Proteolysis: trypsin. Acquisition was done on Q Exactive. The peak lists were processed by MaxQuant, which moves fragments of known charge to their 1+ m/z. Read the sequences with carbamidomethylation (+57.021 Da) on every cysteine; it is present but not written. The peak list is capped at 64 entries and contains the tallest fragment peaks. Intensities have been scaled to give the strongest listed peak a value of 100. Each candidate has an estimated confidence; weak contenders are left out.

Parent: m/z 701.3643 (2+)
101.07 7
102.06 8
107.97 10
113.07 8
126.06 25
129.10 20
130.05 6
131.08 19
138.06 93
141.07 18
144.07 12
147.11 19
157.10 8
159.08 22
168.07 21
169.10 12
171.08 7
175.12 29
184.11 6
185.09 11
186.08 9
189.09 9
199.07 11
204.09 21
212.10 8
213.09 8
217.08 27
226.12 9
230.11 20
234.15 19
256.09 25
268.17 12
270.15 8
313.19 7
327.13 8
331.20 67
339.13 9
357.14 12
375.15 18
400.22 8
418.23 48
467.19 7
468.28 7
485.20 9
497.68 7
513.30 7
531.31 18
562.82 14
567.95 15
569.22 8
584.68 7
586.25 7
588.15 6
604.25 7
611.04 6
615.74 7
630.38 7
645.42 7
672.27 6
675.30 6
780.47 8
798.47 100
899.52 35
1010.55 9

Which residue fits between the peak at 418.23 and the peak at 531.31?
Between the peaks lies a gap of 113.08, matching leucine or isoleucine (L/I), for which the residue mass is 113.08.

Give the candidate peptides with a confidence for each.
1. GTDTQTPAVLSPSK (confidence 0.99)

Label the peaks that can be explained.
- 798.47: y8
- 331.20: y3
- 418.23: y4
- 899.52: y9
- 217.08: internal TD
- 256.09: b3-H2O
- 159.08: b2
- 129.10: y1-H2O
- 230.11: internal TQ
- 234.15: y2
- 131.08: a2
- 147.11: y1
- 531.31: y5
- 141.07: b2-H2O
- 375.15: b4
- 169.10: internal PA
- 357.14: b4-H2O
- 268.17: internal PAV
- 185.09: internal SP
- 199.07: internal TD-H2O
- 485.20: b5-H2O
- 1010.55: y10-NH3
- 189.09: internal TD-CO
- 157.10: internal SP-CO
- 400.22: y4-H2O
- 780.47: y8-H2O
- 212.10: internal TQ-H2O
- 270.15: internal TPA
- 513.30: y5-H2O
- 586.25: b6-H2O
- 313.19: y3-H2O
- 630.38: y6
- 468.28: internal PAVLS
- 101.07: immonium Q
- 604.25: b6

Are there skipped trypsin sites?
The peptide contains none.

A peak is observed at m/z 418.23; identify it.
m/z 418.23 is labelled y4, which refers to the last 4 residues (SPSK), charge 1+.